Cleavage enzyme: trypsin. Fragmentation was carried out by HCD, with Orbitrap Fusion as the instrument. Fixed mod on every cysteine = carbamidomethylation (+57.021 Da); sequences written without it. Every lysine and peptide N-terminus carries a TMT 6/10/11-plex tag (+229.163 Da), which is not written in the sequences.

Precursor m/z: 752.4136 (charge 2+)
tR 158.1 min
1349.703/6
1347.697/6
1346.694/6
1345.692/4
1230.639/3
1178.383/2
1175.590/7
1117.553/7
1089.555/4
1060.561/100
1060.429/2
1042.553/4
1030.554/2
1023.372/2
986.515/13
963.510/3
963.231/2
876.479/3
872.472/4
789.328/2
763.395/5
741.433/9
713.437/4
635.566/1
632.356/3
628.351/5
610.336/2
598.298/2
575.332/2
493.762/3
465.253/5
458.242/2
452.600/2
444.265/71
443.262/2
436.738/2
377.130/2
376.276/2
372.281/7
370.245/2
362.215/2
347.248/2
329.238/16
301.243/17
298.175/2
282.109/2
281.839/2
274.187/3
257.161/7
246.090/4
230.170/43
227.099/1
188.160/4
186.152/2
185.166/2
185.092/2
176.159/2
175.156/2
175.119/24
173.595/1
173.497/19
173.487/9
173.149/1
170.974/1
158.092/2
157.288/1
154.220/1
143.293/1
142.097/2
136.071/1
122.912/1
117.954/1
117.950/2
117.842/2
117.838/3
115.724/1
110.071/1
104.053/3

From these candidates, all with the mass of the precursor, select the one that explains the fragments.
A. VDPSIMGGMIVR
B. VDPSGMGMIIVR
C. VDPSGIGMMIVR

Answer: A
Count the b and y ions that match: 17 for A, 11 for B and 12 for C.

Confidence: secure
Ion assignments: y10 = 1060.56, b2 = 444.27, cleaved tag = 230.17, y1 = 175.12, a1 = 301.24, b1 = 329.24, b8 = 986.52, b5 = 741.43, b9 = 1117.55, y2-NH3 = 257.16, y11 = 1175.59, b4 = 628.35, y7 = 763.40, a5 = 713.44, y10-H2O = 1042.55, a9 = 1089.56, int. MGG = 246.09, b6 = 872.47, M immonium = 104.05, y6 = 632.36, y8 = 876.48, y9 = 963.51, y2 = 274.19, b10 = 1230.64, y1-NH3 = 158.09, y3-NH3 = 370.25, int. PS = 185.09, y5 = 575.33, int. PSI = 298.18, int. MGGM = 377.13, b4-H2O = 610.34